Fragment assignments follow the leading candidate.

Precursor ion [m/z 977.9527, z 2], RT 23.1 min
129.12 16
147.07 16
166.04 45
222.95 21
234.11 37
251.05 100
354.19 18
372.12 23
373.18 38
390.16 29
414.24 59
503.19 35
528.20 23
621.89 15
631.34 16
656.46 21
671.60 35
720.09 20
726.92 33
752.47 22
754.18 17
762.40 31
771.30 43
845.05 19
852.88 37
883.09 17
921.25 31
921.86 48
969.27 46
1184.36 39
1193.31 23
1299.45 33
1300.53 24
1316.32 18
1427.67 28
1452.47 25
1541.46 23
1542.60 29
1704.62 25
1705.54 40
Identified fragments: [(147.07, "y1 +K"), (390.16, "y3 +QD"), (503.19, "y4 +I"), (631.34, "y5 +Q"), (762.40, "y6 +M"), (1184.36, "y10"), (1299.45, "y11 +D"), (1427.67, "y12 +K"), (1541.46, "y13 +N"), (1704.62, "y14 +Y"), (852.88, "y14 2+"), (921.86, "y15 2+ +H"), (251.05, "b2 +IH"), (414.24, "b3 +Y"), (528.20, "b4 +N"), (656.46, "b5 +K"), (771.30, "b6 +D"), (1193.31, "b10"), (1452.47, "b12 +MQ"), (726.92, "b12 2+"), (129.12, "y1-H2O"), (372.12, "y3-H2O"), (754.18, "b6-NH3"), (222.95, "a2"), (969.27, "precursor-H2O 2+"), (1300.53, "y11 isotope")]
Putative peptide: IHYNKDGSYDMQIQDK
Estimated probability: 99%
Molecular formula: C84H127N23O29S
Intensity explained: 68%
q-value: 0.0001
Precursor neutral mass: 1953.891 Da

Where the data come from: Origin (species): Xenopus laevis. Recorded for this sample: material: egg extract; extract: biotinylated H3.3 N-terminal tail peptide pull-down, streptavidin beads. Proteolysis: trypsin. Instrument and fragmentation method: Orbitrap Fusion, HCD. Fragment m/z values are accurate only to about 0.5.